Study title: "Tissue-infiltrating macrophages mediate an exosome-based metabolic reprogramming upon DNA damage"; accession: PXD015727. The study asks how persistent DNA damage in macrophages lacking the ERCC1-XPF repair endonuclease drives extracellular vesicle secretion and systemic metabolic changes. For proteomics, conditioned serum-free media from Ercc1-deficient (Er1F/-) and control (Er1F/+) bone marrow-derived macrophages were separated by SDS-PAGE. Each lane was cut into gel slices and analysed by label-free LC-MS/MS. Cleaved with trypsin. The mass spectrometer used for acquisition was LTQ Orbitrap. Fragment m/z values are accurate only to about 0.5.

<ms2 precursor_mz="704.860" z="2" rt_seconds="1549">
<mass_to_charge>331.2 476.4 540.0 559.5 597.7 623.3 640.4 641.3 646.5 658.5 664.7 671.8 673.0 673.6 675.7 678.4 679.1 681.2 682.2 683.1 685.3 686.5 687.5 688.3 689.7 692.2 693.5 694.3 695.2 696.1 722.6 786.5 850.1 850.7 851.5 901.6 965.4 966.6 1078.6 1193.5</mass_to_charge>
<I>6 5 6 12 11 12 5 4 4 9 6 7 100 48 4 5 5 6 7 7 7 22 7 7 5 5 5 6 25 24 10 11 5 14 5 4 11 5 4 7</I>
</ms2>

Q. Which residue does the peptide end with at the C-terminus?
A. Arginine, i.e. R.

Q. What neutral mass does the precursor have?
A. 1407.705 Da. Working: subtract the proton mass 1.00728 from the m/z, then multiply by 2.

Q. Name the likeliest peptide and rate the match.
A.
1) SQDLDKVM(+15.99)STLR (99%)

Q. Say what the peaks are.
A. b3 331.2; y4 476.4; y9^2+ 540.0; b5 559.5; y10^2+ 597.7; y5 623.3; y6 722.6; b7 786.5; y7 850.7; y8 965.4; y8 M+1 966.6; y9 1078.6

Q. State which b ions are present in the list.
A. b3, b5 and b7.